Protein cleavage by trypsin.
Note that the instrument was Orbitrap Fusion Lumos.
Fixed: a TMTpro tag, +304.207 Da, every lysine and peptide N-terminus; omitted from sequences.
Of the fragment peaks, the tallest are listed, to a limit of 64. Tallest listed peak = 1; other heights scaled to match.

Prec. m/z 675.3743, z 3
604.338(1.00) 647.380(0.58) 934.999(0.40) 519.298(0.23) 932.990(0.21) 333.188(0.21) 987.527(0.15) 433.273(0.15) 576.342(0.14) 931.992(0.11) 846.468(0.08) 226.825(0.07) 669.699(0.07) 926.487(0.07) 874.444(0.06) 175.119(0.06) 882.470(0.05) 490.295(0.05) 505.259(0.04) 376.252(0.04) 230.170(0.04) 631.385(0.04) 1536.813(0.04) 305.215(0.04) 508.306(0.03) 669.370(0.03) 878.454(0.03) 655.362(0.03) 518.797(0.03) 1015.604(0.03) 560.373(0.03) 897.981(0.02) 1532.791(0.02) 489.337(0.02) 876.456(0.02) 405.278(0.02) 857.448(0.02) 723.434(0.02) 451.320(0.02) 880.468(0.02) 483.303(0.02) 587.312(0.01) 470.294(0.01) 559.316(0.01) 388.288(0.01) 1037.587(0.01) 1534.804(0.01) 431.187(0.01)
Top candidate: KYDIPVVMDSAR with a sodium ion in place of a proton (+21.982 Da) (unlocalised)
Confidence: tentative, 40%
Precursor neutral mass: 2023.101 Da
Peak assignments:
mz,ion
175.119,y1
333.188,y3
874.444,y8
987.527,y9
1037.587,b3
519.298,b3^2+
723.434,b7^2+
846.468,b9^2+
431.187,y4-17
669.370,parent-18^3+
669.699,parent-17^3+
305.215,tag ion